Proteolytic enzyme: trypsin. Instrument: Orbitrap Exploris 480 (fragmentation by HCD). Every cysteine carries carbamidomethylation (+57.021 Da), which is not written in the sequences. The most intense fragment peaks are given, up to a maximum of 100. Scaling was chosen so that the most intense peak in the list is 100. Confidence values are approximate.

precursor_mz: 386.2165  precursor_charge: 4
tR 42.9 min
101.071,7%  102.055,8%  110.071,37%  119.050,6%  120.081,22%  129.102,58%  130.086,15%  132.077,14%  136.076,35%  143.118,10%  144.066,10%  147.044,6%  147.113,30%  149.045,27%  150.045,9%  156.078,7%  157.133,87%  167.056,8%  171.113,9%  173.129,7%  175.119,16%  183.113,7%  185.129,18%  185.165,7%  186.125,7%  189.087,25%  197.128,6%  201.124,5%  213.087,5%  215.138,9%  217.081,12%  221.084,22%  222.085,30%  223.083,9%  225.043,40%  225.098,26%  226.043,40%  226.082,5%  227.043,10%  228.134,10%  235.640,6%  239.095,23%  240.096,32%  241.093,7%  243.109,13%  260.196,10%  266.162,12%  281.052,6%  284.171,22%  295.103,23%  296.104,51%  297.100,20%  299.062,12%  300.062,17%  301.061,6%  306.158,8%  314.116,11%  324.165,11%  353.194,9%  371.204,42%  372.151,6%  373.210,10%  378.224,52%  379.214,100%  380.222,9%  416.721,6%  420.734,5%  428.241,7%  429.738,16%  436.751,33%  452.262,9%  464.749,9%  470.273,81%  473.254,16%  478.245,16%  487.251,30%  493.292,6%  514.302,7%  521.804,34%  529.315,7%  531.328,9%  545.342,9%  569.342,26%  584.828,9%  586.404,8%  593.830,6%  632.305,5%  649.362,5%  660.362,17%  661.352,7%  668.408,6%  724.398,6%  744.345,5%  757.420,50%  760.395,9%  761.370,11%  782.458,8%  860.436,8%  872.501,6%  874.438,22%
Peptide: INQEFKNVVVSHK (almost certain, 99%)
PTMs: none
Molecular formula: C69H112N20O20
Monoisotopic mass: 1540.8362 Da
Mass error: +0.5 ppm
Measured neutral mass: 1540.837 Da
Order taken from the database: I1-N2
Fragment ions: {"147.11": "y1", "284.17": "y2", "371.20": "y3", "470.27": "y4", "235.64": "y4++", "569.34": "y5", "668.41": "y6", "782.46": "y7", "529.32": "y9++", "593.83": "y10++", "228.13": "b2", "632.31": "b5", "760.40": "b6", "874.44": "b7", "129.10": "y1-H2O", "130.09": "y1-NH3", "266.16": "y2-H2O", "353.19": "y3-H2O", "452.26": "y4-H2O", "584.83": "y10-H2O++", "306.16": "internal VSH-H2O", "324.17": "internal VSH", "372.15": "internal NQE", "101.07": "imm(Q)", "102.06": "imm(E)", "110.07": "imm(H)", "120.08": "imm(F)"}